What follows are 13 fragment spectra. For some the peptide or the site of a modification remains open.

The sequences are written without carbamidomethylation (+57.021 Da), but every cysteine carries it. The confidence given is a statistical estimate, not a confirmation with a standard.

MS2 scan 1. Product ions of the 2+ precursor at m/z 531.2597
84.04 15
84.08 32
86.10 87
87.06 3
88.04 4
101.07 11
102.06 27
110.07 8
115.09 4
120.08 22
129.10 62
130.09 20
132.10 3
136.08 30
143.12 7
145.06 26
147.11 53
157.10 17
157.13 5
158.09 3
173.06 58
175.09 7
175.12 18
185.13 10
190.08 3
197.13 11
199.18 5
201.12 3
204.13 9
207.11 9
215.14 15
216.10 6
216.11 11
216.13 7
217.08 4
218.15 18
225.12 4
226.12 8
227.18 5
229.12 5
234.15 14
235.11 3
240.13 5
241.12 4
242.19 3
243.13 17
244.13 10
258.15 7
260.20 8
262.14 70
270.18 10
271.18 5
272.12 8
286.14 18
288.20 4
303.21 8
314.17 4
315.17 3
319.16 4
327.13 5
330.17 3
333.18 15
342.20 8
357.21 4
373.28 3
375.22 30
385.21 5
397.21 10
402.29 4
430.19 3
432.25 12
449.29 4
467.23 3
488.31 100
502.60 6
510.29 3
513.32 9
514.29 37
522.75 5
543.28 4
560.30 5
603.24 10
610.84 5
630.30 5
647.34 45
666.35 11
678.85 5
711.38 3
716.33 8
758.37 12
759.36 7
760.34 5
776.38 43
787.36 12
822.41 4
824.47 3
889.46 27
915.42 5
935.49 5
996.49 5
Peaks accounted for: Imm-E-H2O at 84.04, Imm-K-NH3 at 84.08, Imm-L/I at 86.10, Imm-D at 88.04, Imm-Q at 101.07, Imm-E at 102.06, y1-H2O at 129.10, y1-NH3 at 130.09, y1 at 147.11, y2-NH3 at 201.12, y2 at 218.15, int VDA at 286.14, y3-H2O at 315.17, int IES at 330.17, y3 at 333.18, int SQVD at 430.19, y4 at 432.25, y5-NH3 at 543.28, y5 at 560.30, y6 at 647.34, y7-H2O at 758.37, y7-NH3 at 759.36, y7 at 776.38, y8 at 889.46
Interpretation: [+42.0106]-EIESQVDAK with an M+1 precursor (prob. 90%)
Calculated monoisotopic mass: 1059.5084 Da
Bond coverage: 8 of 8

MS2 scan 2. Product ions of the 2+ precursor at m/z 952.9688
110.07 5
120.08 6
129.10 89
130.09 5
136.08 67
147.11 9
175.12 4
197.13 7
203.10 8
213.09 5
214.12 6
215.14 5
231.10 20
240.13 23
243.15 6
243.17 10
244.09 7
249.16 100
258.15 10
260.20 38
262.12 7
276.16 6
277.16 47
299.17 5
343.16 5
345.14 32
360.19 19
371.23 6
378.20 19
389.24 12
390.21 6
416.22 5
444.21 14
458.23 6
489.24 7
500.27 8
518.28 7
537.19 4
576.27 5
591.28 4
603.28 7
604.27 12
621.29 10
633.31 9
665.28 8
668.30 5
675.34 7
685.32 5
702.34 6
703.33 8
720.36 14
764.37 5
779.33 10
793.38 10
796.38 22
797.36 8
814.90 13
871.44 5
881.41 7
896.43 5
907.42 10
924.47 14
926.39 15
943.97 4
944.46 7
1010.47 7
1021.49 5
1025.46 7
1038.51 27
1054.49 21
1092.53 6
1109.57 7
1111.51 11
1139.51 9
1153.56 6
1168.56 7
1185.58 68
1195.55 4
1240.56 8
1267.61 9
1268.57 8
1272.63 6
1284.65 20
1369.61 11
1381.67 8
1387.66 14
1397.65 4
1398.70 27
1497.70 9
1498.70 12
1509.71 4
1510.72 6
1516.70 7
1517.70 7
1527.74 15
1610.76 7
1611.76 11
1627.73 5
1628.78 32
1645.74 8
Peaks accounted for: Imm-F at 120.08, Imm-Y at 136.08, int LT-H2O at 197.13, int TE-CO at 203.10, int TE-H2O at 213.09, int NV at 214.12, int LT at 215.14, int TE at 231.10, int EK-H2O at 240.13, int NK at 243.15, y2-NH3 at 243.17, int EN at 244.09, a2 at 249.16, int EK at 258.15, y2 at 260.20, int FN at 262.12, b2 at 277.16, int ENV at 343.16, int TEN at 345.14, b3-H2O at 360.19, y3-H2O at 371.23, b3 at 378.20, y3 at 389.24, int FNK at 390.21, int TENV at 444.21, int LTEN at 458.23, b4-H2O at 489.24, y4-H2O at 500.27, y4 at 518.28, int YDQ[+0.9840]E at 537.19, b5-H2O at 603.28, b5-NH3 at 604.27, b5 at 621.29, y5 at 633.31, b11-H2O++ at 685.32, b6-H2O at 702.34, b6-NH3 at 703.33, b6 at 720.36, y12++ at 764.37, y6 at 796.38, y13++ at 814.90, y14++ at 871.44, y7 at 924.47, p-H2O++ at 943.97, p-NH3++ at 944.46, y8-NH3 at 1021.49, y8 at 1038.51, b9-NH3 at 1092.53, b9 at 1109.57, y9-NH3 at 1168.56, y9 at 1185.58, b10 at 1272.63, y10 at 1284.65, y11-NH3 at 1381.67, b11 at 1387.66, y11 at 1398.70, b12-H2O at 1498.70, y12-NH3 at 1510.72, b12 at 1516.70, b12 isotope at 1517.70, y12 at 1527.74, y13-NH3 at 1611.76, b13-H2O at 1627.73, y13 at 1628.78, b13 at 1645.74
Interpretation: YLTENVFNKYDQ[+0.9840]EKL (prob. 99%)
Calculated monoisotopic mass: 1903.9204 Da
Bond coverage: 13 of 14

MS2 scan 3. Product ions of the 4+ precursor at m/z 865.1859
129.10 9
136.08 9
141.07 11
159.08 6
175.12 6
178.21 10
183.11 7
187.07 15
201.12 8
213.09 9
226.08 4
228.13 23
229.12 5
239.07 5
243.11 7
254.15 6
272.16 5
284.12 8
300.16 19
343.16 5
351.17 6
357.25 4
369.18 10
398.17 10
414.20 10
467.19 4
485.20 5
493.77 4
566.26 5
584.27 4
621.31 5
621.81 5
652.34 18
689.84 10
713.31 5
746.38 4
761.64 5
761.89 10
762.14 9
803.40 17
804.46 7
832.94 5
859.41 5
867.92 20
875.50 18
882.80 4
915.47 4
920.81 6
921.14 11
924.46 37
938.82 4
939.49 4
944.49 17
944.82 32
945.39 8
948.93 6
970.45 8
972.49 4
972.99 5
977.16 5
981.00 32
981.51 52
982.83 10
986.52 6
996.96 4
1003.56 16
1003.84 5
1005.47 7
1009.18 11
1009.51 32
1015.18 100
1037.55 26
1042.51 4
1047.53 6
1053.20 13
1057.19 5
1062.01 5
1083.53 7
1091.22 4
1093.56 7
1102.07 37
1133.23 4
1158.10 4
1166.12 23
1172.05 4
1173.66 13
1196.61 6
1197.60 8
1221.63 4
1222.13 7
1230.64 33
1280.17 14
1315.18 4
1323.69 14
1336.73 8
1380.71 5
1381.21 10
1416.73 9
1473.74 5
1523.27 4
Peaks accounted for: nothing assigned
Interpretation: no peptide assigned

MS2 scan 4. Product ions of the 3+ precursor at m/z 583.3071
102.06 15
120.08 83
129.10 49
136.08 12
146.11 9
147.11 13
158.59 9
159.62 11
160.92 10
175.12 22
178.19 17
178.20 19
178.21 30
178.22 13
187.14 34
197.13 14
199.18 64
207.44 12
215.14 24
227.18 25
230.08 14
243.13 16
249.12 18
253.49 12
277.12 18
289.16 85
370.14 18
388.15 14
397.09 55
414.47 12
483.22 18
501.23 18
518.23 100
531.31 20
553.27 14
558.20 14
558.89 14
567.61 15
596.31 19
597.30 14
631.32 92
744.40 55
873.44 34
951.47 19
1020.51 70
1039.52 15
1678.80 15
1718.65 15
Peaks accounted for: Imm-E at 102.06, Imm-F at 120.08, y1 at 175.12, int TI-CO at 187.14, int TI-H2O at 197.13, a2 at 199.18, int TI at 215.14, b2 at 227.18, int DN at 230.08, int EI at 243.13, int FE-CO at 249.12, int FE at 277.12, y2 at 289.16, int GDNT at 388.15, y4 at 518.23, b6-H2O at 596.31, y5 at 631.32, y6 at 744.40, y7 at 873.44, y8 at 1020.51
Interpretation: LIGDNTIFEIINDNR with an M+1 precursor (prob. 90%)
Calculated monoisotopic mass: 1745.8948 Da
Bond coverage: 8 of 14

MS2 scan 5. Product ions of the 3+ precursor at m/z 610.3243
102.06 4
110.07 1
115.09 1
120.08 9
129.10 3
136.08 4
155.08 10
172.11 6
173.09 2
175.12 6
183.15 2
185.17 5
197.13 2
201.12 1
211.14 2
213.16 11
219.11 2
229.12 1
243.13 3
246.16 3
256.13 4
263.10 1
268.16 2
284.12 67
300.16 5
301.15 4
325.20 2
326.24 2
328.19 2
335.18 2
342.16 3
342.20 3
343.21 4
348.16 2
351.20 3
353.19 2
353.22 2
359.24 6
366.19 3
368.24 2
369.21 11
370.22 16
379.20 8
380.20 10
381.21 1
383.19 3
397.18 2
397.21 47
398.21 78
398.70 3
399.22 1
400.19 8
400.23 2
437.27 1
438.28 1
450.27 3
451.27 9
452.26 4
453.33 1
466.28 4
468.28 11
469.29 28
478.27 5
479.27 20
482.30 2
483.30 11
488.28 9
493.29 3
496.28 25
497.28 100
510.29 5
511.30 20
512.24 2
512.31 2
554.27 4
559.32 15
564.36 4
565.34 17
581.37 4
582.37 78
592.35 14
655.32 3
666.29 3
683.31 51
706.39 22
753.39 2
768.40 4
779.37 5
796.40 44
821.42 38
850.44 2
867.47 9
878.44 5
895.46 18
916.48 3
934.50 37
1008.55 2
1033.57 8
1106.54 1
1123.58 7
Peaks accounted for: Imm-E at 102.06, Imm-F at 120.08, y1 at 175.12, y2 at 246.16, int EPG at 284.12, int GEL at 300.16, int LVL at 326.24, int VLD at 328.19, int ELV at 342.20, int FAE at 348.16, y3 at 359.24, int PGEL at 397.21, int GELV at 399.22, y4 at 488.28, int PGELV at 496.28, y5 at 559.32, y6 at 706.39, y7 at 821.42, y8-H2O at 916.48, y8 at 934.50, y9 at 1033.57
Interpretation: [+42.0106]-RAEPGELVLDFAELAR with an M+1 precursor (prob. 99%)
Calculated monoisotopic mass: 1826.9527 Da
Bond coverage: 9 of 15

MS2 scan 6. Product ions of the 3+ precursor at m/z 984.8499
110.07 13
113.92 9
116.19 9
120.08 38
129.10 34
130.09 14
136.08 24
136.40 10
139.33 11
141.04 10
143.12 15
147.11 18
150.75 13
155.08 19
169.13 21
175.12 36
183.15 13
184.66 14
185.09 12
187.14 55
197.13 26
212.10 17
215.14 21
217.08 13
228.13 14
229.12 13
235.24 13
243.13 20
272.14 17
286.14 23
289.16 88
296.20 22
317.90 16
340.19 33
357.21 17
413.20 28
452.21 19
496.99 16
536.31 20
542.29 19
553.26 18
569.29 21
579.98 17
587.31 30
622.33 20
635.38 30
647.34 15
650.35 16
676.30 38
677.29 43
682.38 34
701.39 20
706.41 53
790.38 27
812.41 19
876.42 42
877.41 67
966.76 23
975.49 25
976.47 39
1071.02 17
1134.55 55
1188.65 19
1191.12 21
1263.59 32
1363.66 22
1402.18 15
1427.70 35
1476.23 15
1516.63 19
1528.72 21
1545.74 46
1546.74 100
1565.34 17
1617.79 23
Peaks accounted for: nothing assigned
Interpretation: no reliable match

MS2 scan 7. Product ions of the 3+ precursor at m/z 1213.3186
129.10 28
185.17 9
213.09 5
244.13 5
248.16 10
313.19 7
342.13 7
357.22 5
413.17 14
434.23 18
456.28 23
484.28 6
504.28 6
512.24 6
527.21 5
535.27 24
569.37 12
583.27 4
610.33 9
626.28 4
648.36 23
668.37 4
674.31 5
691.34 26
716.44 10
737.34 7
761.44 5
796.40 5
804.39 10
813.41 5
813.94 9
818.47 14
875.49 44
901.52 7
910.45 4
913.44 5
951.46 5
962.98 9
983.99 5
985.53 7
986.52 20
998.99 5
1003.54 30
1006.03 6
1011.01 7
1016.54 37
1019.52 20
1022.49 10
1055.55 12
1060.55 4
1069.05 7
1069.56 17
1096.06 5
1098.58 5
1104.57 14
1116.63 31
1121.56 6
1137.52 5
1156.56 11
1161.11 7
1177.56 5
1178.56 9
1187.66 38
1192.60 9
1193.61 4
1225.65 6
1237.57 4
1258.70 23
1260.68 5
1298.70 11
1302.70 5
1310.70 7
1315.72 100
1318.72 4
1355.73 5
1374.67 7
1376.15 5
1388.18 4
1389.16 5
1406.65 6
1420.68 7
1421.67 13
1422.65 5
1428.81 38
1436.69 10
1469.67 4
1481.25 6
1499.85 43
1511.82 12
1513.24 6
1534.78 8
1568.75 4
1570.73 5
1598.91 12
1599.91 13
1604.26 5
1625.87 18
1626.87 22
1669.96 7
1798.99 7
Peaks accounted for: nothing assigned
Interpretation: none found

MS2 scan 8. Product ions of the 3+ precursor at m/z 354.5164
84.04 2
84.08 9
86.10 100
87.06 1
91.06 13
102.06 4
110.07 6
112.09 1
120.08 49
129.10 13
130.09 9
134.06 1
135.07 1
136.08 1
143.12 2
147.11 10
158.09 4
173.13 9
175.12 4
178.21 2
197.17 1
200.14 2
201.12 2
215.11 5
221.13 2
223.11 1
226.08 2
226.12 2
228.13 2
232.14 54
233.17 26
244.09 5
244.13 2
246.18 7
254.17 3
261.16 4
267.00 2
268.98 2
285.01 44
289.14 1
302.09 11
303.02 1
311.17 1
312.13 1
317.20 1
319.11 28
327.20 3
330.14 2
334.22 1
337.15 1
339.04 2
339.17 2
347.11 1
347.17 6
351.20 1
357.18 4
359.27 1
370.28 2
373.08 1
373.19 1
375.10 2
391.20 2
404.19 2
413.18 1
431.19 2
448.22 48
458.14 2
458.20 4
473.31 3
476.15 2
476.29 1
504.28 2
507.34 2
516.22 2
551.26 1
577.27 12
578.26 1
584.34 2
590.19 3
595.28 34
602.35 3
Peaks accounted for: Imm-K-NH3 at 84.08, Imm-L/I at 86.10, Imm-R-NH3 at 112.09, a2 at 143.12, y1-NH3 at 158.09, y1 at 175.12, y2-NH3 at 215.11, y2 at 232.14, y5++ at 289.14, y3-NH3 at 330.14, b4-H2O at 339.17, y3 at 347.17, b4 at 357.18, y5 at 577.27
Interpretation: GIN[+0.9840]AKMVN[+0.9840]GR (prob. 90%)
Calculated monoisotopic mass: 1060.5335 Da
Bond coverage: 5 of 9

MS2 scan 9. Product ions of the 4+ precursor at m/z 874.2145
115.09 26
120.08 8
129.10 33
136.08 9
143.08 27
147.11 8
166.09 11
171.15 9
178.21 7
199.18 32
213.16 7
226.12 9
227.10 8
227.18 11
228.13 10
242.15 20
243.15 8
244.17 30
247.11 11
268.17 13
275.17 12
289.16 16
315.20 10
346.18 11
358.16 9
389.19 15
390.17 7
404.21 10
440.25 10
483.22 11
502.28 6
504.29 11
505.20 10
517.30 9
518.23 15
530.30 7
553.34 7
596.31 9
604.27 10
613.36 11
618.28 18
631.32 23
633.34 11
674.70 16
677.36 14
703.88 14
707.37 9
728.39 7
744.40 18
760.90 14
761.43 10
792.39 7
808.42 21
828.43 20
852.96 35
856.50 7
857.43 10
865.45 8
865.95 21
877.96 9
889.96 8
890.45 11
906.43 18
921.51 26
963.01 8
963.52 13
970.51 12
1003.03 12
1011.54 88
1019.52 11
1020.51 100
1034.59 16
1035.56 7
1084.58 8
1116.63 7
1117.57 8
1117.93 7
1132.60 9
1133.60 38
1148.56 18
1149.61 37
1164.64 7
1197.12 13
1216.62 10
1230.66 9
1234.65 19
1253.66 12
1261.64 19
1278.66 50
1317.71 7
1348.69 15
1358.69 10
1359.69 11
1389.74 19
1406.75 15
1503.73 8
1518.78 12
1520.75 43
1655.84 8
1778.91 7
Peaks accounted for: Imm-F at 120.08, y1-H2O at 129.10, y1 at 147.11, a2 at 213.16, y2 at 244.17, int IPG at 268.17, y3 at 315.20, int LED at 358.16, int M[+15.9949]LE at 390.17, int PGIVH at 504.29, int M[+15.9949]LED at 505.20, y5 at 530.30, int PGIVHE at 633.34, y18+++ at 674.70, y6 at 677.36, b19+++ at 744.40, y7 at 792.39, y14++ at 828.43, y15++ at 877.96, y8 at 906.43, y17++ at 963.01, y17++ isotope at 963.52, y18-NH3++ at 1003.03, y18++ at 1011.54, y9 at 1019.52, y9 isotope at 1020.51, y27+++ at 1035.56, y28+++ at 1084.58, y20++ at 1132.60, y10 at 1148.56, b10-CH4SO at 1164.64, y21++ at 1197.12, y22++ at 1253.66, y11 at 1261.64, y23++ at 1317.71, y12 at 1389.74, y13 at 1518.78, y14 at 1655.84
Interpretation: [+42.0106]-VVM[+15.9949]LEDIKLEEIPGIVHEKIEINDFTNAPK with an M+2 precursor (prob. 99%)
Calculated monoisotopic mass: 3490.8269 Da
Bond coverage: 22 of 29

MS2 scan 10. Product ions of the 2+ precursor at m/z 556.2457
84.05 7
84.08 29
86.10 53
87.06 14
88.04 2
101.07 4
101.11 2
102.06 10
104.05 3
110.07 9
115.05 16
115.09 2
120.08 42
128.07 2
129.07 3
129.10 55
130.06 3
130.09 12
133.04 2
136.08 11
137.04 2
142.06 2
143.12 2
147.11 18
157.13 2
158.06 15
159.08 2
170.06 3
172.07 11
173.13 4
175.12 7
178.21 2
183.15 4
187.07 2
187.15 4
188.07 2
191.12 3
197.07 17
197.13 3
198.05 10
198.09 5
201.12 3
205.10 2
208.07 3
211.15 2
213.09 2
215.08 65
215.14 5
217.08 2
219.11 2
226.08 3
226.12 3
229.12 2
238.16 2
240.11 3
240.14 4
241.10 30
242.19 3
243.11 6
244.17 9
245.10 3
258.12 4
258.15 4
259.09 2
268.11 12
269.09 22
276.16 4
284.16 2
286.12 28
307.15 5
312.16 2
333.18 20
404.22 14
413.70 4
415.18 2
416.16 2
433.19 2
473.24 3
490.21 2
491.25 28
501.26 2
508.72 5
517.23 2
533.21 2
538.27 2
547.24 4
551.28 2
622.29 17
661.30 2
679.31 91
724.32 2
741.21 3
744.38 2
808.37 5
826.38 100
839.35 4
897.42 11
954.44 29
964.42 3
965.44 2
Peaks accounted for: Imm-E-H2O at 84.05, Imm-K-NH3 at 84.08, int GA-CO at 101.07, Imm-K at 101.11, Imm-E at 102.06, Imm-M at 104.05, Imm-F at 120.08, int GA at 129.07, y1-H2O at 129.10, y1-NH3 at 130.09, y1 at 147.11, int SA at 159.08, a2 at 187.07, int AF-CO at 191.12, int FG at 205.10, int AF at 219.11, y2-H2O at 258.15, y2 at 276.16, y3 at 333.18, y4 at 404.22, y8++ at 413.70, y5-H2O at 473.24, y5 at 491.25, p-H2O++ at 547.24, y6 at 622.29, y7-H2O at 661.30, y7 at 679.31, y8-H2O at 808.37, y8 at 826.38, y9 at 897.42, y10 at 954.44
Interpretation: [+42.0106]-N[+0.9840]GAFGMSAGEK (prob. 90%)
Calculated monoisotopic mass: 1110.4652 Da
Bond coverage: 10 of 10

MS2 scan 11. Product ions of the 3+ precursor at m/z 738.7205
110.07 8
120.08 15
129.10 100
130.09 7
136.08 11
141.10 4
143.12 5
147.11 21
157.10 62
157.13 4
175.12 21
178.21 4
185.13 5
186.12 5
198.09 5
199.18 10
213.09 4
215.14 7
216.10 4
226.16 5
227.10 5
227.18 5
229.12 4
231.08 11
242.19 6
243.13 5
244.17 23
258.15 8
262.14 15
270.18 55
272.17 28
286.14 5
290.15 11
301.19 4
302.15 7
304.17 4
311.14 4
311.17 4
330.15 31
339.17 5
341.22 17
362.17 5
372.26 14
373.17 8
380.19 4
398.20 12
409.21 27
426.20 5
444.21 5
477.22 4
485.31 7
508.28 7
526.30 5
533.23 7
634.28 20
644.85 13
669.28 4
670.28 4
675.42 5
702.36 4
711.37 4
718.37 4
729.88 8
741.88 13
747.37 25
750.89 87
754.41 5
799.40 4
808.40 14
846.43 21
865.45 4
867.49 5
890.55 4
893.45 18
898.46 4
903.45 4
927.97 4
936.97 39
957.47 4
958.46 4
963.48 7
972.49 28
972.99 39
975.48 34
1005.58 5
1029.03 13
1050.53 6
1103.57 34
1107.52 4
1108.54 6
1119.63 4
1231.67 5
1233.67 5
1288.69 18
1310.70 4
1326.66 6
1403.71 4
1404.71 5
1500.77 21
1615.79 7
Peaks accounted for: y1 at 175.12, int ASG-H2O at 198.09, int ASG at 216.10, int SGI at 258.15, int GID at 286.14, y2 at 290.15, int SGID at 373.17, int PDGK at 398.20, int KKEV at 485.31, int PDGKK at 526.30, y4 at 533.23, y5 at 634.28, y11++ at 644.85, y12++ at 702.36, y13-H2O++ at 741.88, y6 at 747.37, y13++ at 750.89, y14-H2O++ at 799.40, y14++ at 808.40, y7 at 846.43, y16++ at 893.45, y17-H2O++ at 927.97, y17++ at 936.97, y8-H2O at 957.47, y8-NH3 at 958.46, b10-H2O at 963.48, y18++ at 972.49, y18++ isotope at 972.99, y8 at 975.48, y19++ at 1029.03, y9 at 1103.57, y10 at 1231.67, y11 at 1288.69, y12 at 1403.71, y12 isotope at 1404.71, y13 at 1500.77, y14 at 1615.79
Interpretation: [+42.0106]-ILASGIDPDGKKEVITNEDR with an M+2 precursor (prob. 99%)
Calculated monoisotopic mass: 2211.1383 Da
Bond coverage: 17 of 19

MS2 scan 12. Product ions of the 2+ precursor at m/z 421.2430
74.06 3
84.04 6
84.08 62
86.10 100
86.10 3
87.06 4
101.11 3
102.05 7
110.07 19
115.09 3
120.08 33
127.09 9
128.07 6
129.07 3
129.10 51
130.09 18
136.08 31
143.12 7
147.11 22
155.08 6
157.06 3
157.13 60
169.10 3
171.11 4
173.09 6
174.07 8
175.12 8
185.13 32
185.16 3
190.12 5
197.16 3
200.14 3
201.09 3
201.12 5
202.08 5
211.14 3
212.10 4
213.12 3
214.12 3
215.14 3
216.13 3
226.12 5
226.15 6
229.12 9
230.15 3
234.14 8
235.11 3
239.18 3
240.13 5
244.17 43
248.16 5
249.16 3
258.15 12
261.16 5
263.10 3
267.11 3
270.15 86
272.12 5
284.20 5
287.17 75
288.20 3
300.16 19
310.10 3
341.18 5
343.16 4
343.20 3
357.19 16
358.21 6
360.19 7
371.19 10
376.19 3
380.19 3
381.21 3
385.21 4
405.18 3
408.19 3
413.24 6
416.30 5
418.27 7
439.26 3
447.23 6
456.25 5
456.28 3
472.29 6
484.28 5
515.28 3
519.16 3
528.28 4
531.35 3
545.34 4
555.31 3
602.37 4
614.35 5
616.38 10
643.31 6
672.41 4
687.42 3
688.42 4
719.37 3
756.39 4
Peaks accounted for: nothing assigned
Interpretation: none found

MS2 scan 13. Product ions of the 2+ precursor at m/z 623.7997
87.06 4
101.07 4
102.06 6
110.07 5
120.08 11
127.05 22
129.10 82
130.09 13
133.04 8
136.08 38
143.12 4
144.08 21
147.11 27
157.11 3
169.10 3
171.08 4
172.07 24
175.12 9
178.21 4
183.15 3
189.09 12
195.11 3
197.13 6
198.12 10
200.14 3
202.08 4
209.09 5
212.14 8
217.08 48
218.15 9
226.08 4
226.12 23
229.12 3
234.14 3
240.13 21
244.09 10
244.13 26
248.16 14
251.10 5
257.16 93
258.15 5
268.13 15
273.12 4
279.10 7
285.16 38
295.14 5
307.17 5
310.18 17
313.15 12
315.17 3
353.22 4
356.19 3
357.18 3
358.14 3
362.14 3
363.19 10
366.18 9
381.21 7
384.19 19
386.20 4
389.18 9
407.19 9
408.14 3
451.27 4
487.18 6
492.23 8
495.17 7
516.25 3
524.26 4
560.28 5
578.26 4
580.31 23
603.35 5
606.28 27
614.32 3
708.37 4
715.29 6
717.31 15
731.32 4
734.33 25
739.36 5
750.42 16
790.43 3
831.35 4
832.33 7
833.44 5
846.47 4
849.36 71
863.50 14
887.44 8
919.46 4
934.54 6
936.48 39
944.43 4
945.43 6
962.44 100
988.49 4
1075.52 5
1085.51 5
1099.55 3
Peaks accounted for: Imm-E at 102.06, y1-H2O at 157.11, y1 at 175.12, y6-NH3 at 717.31, y6 at 734.33, y7-H2O at 831.35, y7-NH3 at 832.33, y7 at 849.36, y8-H2O at 944.43, y8 at 962.44, y9 at 1075.52
Interpretation: [+42.0106]-EILDN[+0.9840]LSN[+0.9840]ER (prob. 90%)
Calculated monoisotopic mass: 1245.5725 Da
Bond coverage: 5 of 9

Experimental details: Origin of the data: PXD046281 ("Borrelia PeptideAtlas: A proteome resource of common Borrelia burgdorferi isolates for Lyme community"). The origin of the sample is Borreliella burgdorferi.